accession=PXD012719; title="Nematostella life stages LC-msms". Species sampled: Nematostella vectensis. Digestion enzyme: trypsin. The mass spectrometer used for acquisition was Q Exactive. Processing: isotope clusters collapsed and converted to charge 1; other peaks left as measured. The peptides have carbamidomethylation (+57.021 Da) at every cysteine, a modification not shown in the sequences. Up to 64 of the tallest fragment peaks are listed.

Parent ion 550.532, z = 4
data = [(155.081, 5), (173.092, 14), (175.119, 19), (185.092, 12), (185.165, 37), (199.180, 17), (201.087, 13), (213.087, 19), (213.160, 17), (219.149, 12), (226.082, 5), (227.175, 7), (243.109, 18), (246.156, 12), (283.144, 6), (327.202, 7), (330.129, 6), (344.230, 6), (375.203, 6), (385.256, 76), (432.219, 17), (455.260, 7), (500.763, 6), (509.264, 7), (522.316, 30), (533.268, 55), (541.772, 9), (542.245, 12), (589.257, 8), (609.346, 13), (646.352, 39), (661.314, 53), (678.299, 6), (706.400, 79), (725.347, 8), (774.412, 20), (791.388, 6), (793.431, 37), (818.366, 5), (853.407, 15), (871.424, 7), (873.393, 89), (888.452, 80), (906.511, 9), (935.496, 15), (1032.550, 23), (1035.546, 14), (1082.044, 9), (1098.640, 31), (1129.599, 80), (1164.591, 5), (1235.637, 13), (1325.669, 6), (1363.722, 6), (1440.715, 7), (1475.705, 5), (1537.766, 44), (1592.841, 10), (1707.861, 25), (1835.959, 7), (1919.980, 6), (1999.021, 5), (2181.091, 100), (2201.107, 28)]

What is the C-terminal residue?
Residue: arginine (R).

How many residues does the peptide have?
Number of residues: 20.

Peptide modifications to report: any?
No modification to report.

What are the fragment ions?
175.119	y1
385.256	y3
522.316	y4
609.346	y5
706.400	y6
793.431	y7
906.511	y8
1035.546	y9
1164.591	y10
1235.637	y11
1363.722	y12
1592.841	y15
1707.861	y16
1835.959	y17
1999.021	y18
201.087	b2
589.257	b5-H2O
818.366	b8-H2O
1475.705	b14-H2O
173.092	a2
330.129	AEE internal

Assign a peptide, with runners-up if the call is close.
1. EAYKDASAKAEELSPSHPIR (prob. 99%)

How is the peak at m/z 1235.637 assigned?
The signal at m/z 1235.637 corresponds to y11, namely the last 11 residues (AEELSPSHPIR), charge 1+.

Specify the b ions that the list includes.
b2.